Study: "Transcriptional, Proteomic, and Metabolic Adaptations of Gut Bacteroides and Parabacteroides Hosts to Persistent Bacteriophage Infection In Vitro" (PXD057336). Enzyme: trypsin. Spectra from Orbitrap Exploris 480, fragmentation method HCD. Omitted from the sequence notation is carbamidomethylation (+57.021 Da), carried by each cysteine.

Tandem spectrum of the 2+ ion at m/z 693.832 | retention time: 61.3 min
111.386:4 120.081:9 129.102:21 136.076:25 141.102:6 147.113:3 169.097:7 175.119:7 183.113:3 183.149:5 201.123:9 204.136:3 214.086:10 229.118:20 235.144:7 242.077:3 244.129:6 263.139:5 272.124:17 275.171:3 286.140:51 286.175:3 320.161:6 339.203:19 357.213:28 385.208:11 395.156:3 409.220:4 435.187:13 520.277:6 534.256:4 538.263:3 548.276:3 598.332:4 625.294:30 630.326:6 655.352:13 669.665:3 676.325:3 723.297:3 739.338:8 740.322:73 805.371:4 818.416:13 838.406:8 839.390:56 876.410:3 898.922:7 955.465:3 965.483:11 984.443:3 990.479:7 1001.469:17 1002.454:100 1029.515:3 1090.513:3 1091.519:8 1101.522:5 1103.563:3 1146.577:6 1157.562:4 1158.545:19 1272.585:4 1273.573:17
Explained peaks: 175.119 [y(1)]; 409.220 [y(3)]; 538.263 [y(4)]; 625.294 [y(5)]; 740.322 [y(6)]; 839.390 [y(7)]; 1002.454 [y(8)]; 1101.522 [y(9)]; 1158.545 [y(10)]; 1273.573 [y(11)]; 229.118 [b(2)]; 286.140 [b(3)]; 385.208 [b(4)]; 548.276 [b(5)]; 723.297 [y(6)-NH3]; 984.443 [y(8)-H2O]; 201.123 [a(2)]; 357.213 [a(4)]; 520.277 [a(5)]; 235.144 [int. VY-CO]; 263.139 [int. VY]; 272.124 [int. DGV]; 320.161 [int. GVY]; 435.187 [int. DGVY]; 136.076 [immonium Y]
Leading candidate: IDGVYVN(+0.98)SEYAR
Est. probability: 99%
PTMs: deamidation on N7
Explained intensity: 67%
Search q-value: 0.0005
Precursor neutral mass: 1385.649 Da
Residues whose order the peaks leave open: Y10-A11